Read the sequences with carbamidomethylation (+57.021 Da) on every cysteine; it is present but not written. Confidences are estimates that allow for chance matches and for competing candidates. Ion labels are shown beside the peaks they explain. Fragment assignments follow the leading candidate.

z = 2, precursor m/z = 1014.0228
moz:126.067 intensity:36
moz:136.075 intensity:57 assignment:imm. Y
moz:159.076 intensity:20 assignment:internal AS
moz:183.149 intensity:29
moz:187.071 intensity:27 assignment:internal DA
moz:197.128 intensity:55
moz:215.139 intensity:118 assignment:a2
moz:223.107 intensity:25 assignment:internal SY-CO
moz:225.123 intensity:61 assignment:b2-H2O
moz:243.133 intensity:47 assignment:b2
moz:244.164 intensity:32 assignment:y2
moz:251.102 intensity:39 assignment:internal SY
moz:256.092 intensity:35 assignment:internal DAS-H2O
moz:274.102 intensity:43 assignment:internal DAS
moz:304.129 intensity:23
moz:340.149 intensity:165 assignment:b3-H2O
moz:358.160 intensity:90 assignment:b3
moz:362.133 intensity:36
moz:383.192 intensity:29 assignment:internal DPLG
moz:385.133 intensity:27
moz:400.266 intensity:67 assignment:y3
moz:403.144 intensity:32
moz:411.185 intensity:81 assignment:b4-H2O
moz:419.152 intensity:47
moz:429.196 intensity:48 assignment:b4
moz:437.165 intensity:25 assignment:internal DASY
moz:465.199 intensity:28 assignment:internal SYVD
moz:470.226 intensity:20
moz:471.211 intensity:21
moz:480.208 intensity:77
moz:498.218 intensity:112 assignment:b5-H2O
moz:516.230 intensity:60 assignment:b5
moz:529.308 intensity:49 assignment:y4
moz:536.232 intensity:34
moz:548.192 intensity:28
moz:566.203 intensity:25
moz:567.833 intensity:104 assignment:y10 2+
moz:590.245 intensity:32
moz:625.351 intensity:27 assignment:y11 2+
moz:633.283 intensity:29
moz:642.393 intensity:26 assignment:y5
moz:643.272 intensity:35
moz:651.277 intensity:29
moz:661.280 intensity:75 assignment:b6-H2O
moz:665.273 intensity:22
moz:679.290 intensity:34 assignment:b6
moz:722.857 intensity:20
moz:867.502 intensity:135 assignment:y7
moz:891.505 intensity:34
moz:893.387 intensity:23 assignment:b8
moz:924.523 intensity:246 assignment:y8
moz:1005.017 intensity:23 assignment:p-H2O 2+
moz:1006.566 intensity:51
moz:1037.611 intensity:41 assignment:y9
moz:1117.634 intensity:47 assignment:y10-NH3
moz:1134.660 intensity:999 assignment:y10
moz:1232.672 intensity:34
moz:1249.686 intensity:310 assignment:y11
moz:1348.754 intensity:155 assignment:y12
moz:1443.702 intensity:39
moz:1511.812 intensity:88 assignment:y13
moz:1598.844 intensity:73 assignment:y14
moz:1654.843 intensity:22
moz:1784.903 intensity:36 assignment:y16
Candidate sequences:
  EIDASYVDPLGPQIERPK - 0.99
PTMs: none; Calculated monoisotopic mass: 2026.0371 Da; Precursor error: -3.0 ppm; Protein: Intraflagellar transport protein 88 homolog (Ift88, Q61371); Protein positions: 783-800; Organism: Mus musculus; Measured neutral mass: 2026.031 Da

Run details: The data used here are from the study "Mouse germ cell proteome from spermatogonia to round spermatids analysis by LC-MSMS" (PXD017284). In terms of species, the sample is from Mus musculus. Conditions of this sample: material: male germ cells; time: round spermatids; fraction: fraction 1. The proteins underwent trypsin digestion. The instrument in this experiment was Q Exactive HF; ions were fragmented by HCD.